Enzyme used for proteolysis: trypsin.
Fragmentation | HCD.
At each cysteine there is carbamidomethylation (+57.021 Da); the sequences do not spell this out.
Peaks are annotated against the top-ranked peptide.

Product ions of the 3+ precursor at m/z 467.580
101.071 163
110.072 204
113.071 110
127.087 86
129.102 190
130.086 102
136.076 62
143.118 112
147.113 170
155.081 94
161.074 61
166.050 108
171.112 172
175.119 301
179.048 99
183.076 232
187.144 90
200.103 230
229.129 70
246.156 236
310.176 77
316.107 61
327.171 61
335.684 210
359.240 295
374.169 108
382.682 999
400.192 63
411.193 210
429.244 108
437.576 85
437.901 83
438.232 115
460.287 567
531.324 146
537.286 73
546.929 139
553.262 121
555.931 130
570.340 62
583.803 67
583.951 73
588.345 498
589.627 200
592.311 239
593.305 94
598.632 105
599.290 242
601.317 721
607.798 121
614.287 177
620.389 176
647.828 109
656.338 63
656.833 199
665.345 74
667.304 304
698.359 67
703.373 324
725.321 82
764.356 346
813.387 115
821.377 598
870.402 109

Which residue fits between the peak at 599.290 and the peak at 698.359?
The spacing comes out at 99.069. That corresponds to valine (V), residue mass 99.068.

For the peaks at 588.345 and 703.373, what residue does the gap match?
The difference is 115.028, which corresponds to aspartate (D), residue mass 115.027.

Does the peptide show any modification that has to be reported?
No, none to report.

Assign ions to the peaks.
101.071 -> imm Q, 175.119 -> y1, 183.076 -> b2-NH3, 200.103 -> b2, 229.129 -> y2-NH3, 246.156 -> y2, 359.240 -> y3, 400.192 -> internal QRD, 460.287 -> y4, 531.324 -> y5, 537.286 -> y10²⁺, 570.340 -> y6-H2O, 588.345 -> y6, 592.311 -> y11-H2O²⁺, 599.290 -> b5, 601.317 -> y11²⁺, 656.338 -> y12-H2O²⁺, 656.833 -> y12-NH3²⁺, 665.345 -> y12²⁺, 698.359 -> b6, 703.373 -> y7, 813.387 -> b7, 870.402 -> b8

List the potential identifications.
AQQRDVDGATLAR
Certainty: confident, 99%
Looks chimeric with: LGPNDQYK, charge 2, m/z 467.73; its peaks: 147.113 -> y1, 171.112 -> b2, 310.176 -> y2, 438.232 -> y3, 553.262 -> y4, 667.304 -> y5, 764.356 -> y6, 821.377 -> y7